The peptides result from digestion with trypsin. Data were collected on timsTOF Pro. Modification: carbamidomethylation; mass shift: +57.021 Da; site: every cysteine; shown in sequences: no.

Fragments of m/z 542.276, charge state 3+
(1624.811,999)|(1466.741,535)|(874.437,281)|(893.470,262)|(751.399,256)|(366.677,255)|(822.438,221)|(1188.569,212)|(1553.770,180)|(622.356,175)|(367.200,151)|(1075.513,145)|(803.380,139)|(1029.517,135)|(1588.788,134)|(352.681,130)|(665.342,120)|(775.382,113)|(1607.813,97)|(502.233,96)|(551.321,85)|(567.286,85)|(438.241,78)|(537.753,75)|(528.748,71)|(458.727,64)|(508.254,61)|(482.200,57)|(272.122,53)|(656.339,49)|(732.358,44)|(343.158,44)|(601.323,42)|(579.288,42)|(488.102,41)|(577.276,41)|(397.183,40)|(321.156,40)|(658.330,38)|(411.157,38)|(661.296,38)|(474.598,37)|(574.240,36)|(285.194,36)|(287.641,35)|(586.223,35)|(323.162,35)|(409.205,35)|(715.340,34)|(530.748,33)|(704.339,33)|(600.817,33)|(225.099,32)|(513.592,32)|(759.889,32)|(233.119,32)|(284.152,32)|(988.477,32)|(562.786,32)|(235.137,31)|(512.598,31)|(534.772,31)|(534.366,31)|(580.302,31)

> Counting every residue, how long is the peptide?
16 residues in total.

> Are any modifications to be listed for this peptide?
Modifications to report: none.

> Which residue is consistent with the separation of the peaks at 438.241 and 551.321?
That is a gap of 113.080, so it matches leucine or isoleucine (L/I) (residue mass 113.084).

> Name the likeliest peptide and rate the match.
ASHEGIHAAEAIAGYK (confidence 99%)

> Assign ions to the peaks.
  225.099 internal SH
  366.677 b7++
  367.200 y3
  438.241 y4
  482.200 b5
  502.233 b10++
  528.748 b11-H2O++
  537.753 b11++
  551.321 y5
  577.276 b6-H2O
  600.817 y12++
  601.323 y12++ iso1
  622.356 y6
  656.339 y13-H2O++
  658.330 b14++
  665.342 y13++
  751.399 y7
  775.382 a8
  803.380 b8
  822.438 y8
  893.470 y9
  1466.741 y14
  1553.770 y15
  1624.811 precursor

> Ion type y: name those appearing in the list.
y3, y4, y5, y6, y7, y8, y9, y12, y13, y14 and y15.

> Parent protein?
Dihydrolipoyl dehydrogenase (CCNA_01805, A0A0H3C955), residues 324 to 339.

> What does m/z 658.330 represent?
The peak at m/z 658.330 is assigned to b14++, which represents the first 14 residues (ASHEGIHAAEAIAG), charge 2+.

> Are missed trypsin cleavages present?
Missed sites: 0.